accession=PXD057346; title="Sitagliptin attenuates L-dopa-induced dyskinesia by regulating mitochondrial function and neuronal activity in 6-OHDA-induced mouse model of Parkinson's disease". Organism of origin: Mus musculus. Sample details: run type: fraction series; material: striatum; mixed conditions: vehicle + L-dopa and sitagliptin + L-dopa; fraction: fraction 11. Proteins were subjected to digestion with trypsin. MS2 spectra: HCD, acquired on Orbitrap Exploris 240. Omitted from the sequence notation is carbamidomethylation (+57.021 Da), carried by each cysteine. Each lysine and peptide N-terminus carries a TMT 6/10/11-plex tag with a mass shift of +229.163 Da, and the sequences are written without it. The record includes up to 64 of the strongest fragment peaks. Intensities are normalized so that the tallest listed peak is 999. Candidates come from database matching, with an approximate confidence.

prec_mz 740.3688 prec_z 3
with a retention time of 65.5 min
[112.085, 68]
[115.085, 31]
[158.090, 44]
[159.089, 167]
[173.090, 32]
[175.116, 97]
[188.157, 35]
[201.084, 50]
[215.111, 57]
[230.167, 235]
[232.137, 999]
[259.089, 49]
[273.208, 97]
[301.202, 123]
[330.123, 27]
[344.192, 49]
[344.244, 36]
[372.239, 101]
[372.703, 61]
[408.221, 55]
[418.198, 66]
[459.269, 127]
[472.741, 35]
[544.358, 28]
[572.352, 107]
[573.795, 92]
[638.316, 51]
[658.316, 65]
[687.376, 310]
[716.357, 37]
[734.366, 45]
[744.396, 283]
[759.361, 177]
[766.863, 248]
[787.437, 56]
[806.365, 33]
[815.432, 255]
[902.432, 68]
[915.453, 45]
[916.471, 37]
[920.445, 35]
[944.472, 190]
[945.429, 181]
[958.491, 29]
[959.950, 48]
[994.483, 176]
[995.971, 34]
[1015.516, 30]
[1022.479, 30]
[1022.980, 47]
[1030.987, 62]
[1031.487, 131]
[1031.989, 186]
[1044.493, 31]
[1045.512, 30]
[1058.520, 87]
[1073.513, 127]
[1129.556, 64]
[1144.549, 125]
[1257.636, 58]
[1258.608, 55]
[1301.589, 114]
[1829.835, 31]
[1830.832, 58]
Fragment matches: y1+ at 175.116; y2+ at 232.137; y4+ at 418.198; y10++ at 573.795; y11++ at 638.316; y14++ at 766.863; y18++ at 959.950; b1+ at 301.202; b2+ at 372.239; b3+ at 459.269; b4+ at 572.352; b5+ at 687.376; b6+ at 744.396; b7+ at 815.432; b8+ at 944.472; b9+ at 1073.513; b10+ at 1144.549; b11+ at 1257.636; b17++ at 994.483; y1-NH3+ at 158.090; y2-NH3+ at 215.111; y6-NH3+ at 658.316; y7-NH3+ at 759.361; y9-NH3+ at 1058.520; y10-NH3+ at 1129.556; y11-NH3+ at 1258.608; y17-H2O+ at 1829.835; y17-NH3+ at 1830.832; a1+ at 273.208; a2+ at 344.244; a4+ at 544.358; a7+ at 787.437; prec-H2O+++ at 734.366; internal AE-CO at 173.090; internal AE at 201.084; internal EE at 259.089; internal AEE at 330.123; immonium R-NH3 at 112.085; immonium W at 159.089; intact tag at 230.167
Suggested sequence: AASLDGAEEALWTTRADGR, very strong, 99%
Modified residues: only the fixed ones; Molecular formula: C91[13C]4H152N27[15N]O33; Intensity explained: 78%; Cleavages seen: 14 of 18; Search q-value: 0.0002; Source protein: Long-chain-fatty-acid--CoA ligase ACSBG1 (Acsbg1, Q99PU5); Residues: 68-86; Species: Mus musculus